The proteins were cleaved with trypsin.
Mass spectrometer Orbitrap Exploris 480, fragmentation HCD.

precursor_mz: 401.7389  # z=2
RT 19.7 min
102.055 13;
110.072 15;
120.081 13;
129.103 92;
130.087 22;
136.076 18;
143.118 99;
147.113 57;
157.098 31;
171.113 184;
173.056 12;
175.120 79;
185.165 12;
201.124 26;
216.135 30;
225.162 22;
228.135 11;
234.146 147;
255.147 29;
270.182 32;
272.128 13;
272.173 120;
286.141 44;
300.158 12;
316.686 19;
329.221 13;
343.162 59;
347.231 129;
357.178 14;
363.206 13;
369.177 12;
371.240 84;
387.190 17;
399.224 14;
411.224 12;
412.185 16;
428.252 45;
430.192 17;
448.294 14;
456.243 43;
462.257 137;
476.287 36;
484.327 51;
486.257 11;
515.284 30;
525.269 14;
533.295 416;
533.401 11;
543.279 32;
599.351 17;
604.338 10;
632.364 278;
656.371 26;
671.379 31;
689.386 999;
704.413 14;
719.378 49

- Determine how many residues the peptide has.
  Its length is 8 residues.

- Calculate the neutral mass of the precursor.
  Multiplying (m/z − 1.00728) by 2 gives a neutral mass of 801.463 Da.

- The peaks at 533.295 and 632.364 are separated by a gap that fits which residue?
  A difference of 99.069 is observed; it matches valine (V), residue mass 99.068.

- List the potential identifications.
  * LGVADLSK | near certain, 99%

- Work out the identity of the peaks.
  m/z 147.11: y1
m/z 234.15: y2
m/z 347.23: y3
m/z 462.26: y4
m/z 533.30: y5
m/z 632.36: y6
m/z 316.69: y6^2
m/z 689.39: y7
m/z 171.11: b2
m/z 270.18: b3
m/z 456.24: b5
m/z 129.10: y1-18
m/z 130.09: y1-17
m/z 216.14: y2-18
m/z 329.22: y3-18
m/z 515.28: y5-18
m/z 671.38: y7-18
m/z 143.12: a2
m/z 428.25: a5
m/z 157.10: internal-GV
m/z 201.12: internal-LS
m/z 228.14: internal-GVA
m/z 286.14: internal-VAD
m/z 300.16: internal-ADL
m/z 343.16: internal-GVAD
m/z 387.19: internal-ADLS
m/z 399.22: internal-VADL

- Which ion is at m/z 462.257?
  Assignment for m/z 462.257: y4, i.e. the last 4 residues (DLSK), charge 1+.

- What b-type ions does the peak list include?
  b2, b3 and b5.